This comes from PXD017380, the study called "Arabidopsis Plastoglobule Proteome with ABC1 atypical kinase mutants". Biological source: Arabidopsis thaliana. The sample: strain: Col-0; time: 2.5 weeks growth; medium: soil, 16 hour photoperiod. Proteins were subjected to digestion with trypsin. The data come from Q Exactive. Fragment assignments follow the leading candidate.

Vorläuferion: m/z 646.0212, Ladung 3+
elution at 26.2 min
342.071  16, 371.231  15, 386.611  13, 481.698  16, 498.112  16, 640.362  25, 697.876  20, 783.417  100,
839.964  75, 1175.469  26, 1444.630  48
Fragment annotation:
697.876,y11²⁺
783.417,y13²⁺ +GN
839.964,y14²⁺ +I
371.231,b3 +EKI
ID: EKIGNLSFQNYRPNKK (prob. 60%); or none of these (prob. 40%)
Neutral mass: 1935.042 Da